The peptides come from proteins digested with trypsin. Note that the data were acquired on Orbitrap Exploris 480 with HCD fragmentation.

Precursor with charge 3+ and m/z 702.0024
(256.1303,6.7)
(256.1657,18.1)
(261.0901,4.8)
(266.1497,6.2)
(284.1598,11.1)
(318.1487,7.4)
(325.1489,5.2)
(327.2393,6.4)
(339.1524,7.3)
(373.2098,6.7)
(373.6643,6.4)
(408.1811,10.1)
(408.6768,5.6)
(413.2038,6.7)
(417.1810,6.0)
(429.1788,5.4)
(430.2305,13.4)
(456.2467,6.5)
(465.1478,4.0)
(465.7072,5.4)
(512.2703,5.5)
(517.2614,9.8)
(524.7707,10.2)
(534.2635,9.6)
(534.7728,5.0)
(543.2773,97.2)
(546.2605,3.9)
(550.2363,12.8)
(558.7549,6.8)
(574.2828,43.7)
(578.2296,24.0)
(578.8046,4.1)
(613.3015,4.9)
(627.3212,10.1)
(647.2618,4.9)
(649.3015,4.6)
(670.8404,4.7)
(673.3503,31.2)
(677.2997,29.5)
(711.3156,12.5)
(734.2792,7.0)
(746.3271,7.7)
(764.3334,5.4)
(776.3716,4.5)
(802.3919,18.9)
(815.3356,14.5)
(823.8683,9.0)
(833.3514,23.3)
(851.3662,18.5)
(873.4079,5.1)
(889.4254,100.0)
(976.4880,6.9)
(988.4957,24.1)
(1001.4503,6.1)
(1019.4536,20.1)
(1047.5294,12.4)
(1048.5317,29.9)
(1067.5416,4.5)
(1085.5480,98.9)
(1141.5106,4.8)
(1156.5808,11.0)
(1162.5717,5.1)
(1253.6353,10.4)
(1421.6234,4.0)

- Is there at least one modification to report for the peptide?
  Yes, modified as follows: oxidation on M3.

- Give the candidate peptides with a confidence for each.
  MEM(ox)GLVSSPAPVSEVGSGPEK
Estimated confidence: probable
Next best: M(ox)EMGLVSSPAPVSEVGSGPEK (unlikely)
The site of the modification is ambiguous.

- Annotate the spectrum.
  256.1303 -> int. SPA | 261.0901 -> b2 | 266.1497 -> int. PAP | 284.1598 -> int. PVS | 318.1487 -> int. M(ox)GL | 373.2098 -> y3 | 413.2038 -> y4-NH3 | 430.2305 -> y4 | 465.1478 -> b4 | 512.2703 -> int. PVSEV | 517.2614 -> y5 | 543.2773 -> y11++ | 550.2363 -> a5 | 574.2828 -> y6 | 578.2296 -> b5 | 613.3015 -> b6-CH4SO | 627.3212 -> y13++ | 649.3015 -> a6 | 670.8404 -> y14++ | 673.3503 -> y7 | 677.2997 -> b6 | 746.3271 -> b7-H2O | 764.3334 -> b7 | 802.3919 -> y8 | 833.3514 -> b8-H2O | 851.3662 -> b8 | 889.4254 -> y9 | 988.4957 -> y10 | 1001.4503 -> b10-H2O | 1019.4536 -> b10 | 1067.5416 -> y11-H2O | 1085.5480 -> y11 | 1156.5808 -> y12 | 1253.6353 -> y13